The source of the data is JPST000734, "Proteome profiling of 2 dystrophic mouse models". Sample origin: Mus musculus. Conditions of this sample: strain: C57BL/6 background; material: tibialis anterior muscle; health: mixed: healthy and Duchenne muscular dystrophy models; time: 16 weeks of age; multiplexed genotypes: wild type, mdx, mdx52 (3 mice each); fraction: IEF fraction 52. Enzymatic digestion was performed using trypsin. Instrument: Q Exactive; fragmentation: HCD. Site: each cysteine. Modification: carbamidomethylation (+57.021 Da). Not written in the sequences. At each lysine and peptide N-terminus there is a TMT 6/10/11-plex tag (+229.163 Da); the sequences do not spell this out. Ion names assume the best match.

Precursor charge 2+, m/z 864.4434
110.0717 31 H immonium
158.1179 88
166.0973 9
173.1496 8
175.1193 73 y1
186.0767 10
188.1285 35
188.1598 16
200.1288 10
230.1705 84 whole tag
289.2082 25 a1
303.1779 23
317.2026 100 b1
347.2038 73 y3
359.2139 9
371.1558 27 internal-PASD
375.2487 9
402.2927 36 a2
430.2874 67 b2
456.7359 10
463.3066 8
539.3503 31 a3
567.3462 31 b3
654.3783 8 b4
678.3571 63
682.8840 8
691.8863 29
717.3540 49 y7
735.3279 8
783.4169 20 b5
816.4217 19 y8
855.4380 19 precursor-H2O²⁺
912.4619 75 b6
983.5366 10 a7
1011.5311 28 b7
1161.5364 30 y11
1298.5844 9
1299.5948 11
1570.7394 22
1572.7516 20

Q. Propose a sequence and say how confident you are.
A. SLHSEEVPASDTAR
Confidence: confident
Competing matches: nothing close

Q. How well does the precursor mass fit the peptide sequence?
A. The calculated value is m/z 864.4417, and the resulting error is +1.9 ppm.

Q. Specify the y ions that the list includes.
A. y1, y3, y7, y8 and y11.

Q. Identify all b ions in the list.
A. b1, b2, b3, b4, b5, b6 and b7.